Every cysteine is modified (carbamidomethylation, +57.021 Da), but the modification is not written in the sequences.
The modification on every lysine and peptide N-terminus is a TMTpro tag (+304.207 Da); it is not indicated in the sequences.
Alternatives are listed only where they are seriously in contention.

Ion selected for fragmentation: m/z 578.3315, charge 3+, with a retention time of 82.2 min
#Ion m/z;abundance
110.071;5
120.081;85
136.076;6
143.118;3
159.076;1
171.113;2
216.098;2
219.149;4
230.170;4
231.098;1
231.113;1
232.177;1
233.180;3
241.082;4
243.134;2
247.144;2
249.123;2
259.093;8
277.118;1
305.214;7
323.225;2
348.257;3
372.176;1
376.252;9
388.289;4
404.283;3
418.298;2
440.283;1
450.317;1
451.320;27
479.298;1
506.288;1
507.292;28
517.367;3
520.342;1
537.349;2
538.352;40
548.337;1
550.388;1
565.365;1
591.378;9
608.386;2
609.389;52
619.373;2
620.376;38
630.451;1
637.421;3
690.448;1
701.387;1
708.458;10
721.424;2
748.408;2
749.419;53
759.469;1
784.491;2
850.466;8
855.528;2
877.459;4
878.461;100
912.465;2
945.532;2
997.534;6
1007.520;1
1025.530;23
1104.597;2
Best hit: AMIEEFVASK
Confidence: secure, 99%
Calculated mass: 1731.9726 Da | Bonds covered: 9 of 9 | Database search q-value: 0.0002 | Source protein: DNA-binding protein SMUBP-2 (Ighmbp2, Q9EQN5) | Residues: 729-738 | Residues whose order the peaks leave open: none
Matched peaks: 120.081 is Imm-F | 143.118 is internal VA-28 | 159.076 is internal AS | 171.113 is internal VA | 219.149 is internal FV-28 | 231.098 is internal EE-28 | 241.082 is internal EE-18 | 243.134 is internal IE | 247.144 is internal FV | 249.123 is internal EF-28 | 259.093 is internal EE | 277.118 is internal EF | 305.214 is tag ion | 348.257 is a1 | 372.176 is internal IEE | 376.252 is b1 | 451.320 is y1 | 479.298 is a2 | 507.292 is b2 | 520.342 is y2-18 | 538.352 is y2 | 591.378 is y3-18 | 609.389 is y3 | 620.376 is b3 | 690.448 is y4-18 | 708.458 is y4 | 721.424 is a4 | 749.419 is b4 | 850.466 is a5 | 855.528 is y5 | 878.461 is b5 | 997.534 is a6 | 1007.520 is b6-18 | 1025.530 is b6

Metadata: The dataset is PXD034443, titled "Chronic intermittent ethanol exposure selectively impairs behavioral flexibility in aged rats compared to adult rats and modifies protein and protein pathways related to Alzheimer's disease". The biological source of the sample is Rattus norvegicus. Experimental condition: material: hippocampus; time: aged (70 weeks old at start); tmt mix: ethanol gavage and water gavage rats; fraction: 7. Proteolysis: trypsin. Spectra from Q Exactive HF.